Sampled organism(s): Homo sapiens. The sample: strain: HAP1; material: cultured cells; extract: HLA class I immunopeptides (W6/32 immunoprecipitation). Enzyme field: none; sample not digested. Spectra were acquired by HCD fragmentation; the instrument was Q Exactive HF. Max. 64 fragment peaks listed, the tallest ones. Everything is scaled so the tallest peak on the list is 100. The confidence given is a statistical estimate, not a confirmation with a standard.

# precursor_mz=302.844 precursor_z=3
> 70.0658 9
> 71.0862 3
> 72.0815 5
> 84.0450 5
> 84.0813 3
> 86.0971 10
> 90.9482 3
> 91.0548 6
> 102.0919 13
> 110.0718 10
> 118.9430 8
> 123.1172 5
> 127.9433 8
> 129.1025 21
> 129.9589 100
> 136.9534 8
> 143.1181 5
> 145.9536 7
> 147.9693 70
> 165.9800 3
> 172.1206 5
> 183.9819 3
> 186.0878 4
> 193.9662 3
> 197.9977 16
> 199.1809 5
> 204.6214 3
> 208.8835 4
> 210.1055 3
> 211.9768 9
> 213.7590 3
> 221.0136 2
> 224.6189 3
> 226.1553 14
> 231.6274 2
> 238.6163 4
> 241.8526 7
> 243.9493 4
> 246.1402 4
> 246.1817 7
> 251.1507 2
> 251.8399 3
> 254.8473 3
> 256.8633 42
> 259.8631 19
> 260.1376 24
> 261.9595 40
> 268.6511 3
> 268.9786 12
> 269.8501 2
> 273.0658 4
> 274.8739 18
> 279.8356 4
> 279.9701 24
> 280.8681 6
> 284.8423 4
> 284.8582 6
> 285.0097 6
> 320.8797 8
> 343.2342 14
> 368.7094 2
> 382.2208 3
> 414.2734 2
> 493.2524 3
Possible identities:
  GLHGQAPKV, probability 0.90
Matched intensity: 13% | Bond coverage: 4 of 8 | Organism: Homo sapiens | Stretches of unproven order: G1-L2, H3-Q5, K8-V9
Matched peaks: 70.07 -> P immonium, 72.08 -> V immonium, 84.05 -> Q-NH3 immonium, 84.08 -> K-NH3 immonium, 86.10 -> L/I immonium, 110.07 -> H immonium, 143.12 -> a_2+, 172.12 -> y_3++, 238.62 -> b_5-NH3++, 246.14 -> y_7+++, 246.18 -> y_2+, 343.23 -> y_3+, 368.71 -> y_7++, 414.27 -> y_4+, 493.25 -> b_5+